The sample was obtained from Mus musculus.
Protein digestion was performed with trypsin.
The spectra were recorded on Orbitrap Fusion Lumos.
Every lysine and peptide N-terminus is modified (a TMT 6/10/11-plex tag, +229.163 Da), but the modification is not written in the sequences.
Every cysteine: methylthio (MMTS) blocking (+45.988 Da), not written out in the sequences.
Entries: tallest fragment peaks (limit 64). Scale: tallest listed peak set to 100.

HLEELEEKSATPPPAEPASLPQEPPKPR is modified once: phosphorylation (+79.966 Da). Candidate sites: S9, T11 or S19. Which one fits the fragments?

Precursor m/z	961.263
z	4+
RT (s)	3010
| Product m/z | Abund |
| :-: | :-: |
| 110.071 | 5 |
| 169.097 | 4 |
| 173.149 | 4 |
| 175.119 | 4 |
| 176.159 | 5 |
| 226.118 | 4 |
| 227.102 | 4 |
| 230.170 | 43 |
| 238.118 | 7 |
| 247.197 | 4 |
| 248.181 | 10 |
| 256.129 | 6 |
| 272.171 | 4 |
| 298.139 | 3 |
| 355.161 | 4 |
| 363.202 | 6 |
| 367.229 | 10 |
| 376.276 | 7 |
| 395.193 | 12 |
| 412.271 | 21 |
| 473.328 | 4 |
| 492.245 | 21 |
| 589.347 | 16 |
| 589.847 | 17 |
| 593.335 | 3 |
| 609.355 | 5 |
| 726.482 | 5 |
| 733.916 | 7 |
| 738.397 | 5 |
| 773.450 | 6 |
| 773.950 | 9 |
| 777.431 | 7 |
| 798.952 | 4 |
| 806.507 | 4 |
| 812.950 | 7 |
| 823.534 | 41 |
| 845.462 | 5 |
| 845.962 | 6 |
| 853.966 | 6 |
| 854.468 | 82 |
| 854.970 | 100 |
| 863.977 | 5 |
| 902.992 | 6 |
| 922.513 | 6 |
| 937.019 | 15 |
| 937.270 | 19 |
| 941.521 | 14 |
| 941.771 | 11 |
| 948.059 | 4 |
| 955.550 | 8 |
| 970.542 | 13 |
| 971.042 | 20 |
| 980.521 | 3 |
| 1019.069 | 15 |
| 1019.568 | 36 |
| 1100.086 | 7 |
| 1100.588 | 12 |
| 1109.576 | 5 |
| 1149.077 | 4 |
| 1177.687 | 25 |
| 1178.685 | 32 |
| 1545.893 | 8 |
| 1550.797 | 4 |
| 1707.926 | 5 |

The signal assigned to b9^2 at 777.431 and b10^2 at 812.950 is compatible with T11 and not with S9. What is seen for y16^2 at 970.542, y17^2 at 1019.069 and y12 at 1545.893 fits T11 and does not fit S19. The peptide is HLEELEEKSAT[+79.9663]PPPAEPASLPQEPPKPR, with the modification on T11.

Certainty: 0.99
Marked peaks: 854.970: b11-H3PO4^2 M+1, 854.468: b11-H3PO4^2, 230.170: tag ion, 823.534: y5, 1019.568: y17^2 M+1, 1178.685: y8 M+1, 1177.687: y8, 412.271: y5^2, 492.245: int PPPAE, 971.042: y16^2 M+1, 589.847: y8^2 M+1, 589.347: y8^2, 1019.069: y17^2, 970.542: y16^2, 395.193: int PPAE, 1100.588: b16-H3PO4^2 M+1, 367.229: b1, 773.950: y12^2 M+1, 1545.893: y12, 812.950: b10^2, 1100.086: b16-H3PO4^2, 238.118: int PAS-H2O, 777.431: b9^2, 733.916: b8^2, 256.129: int PAS, 363.202: int PPPA, 773.450: y12^2, 902.992: b12-H3PO4^2, 609.355: b3, 1707.926: b11-H3PO4, 726.482: y4, 110.071: immonium H, 1109.576: b7, 738.397: b4, 169.097: int PA, 227.102: int EP, 806.507: y5-NH3, 175.119: y1, 226.118: int PQ, 1149.077: b16^2, 272.171: y2, 355.161: int PQE, 980.521: b6, 298.139: int PAE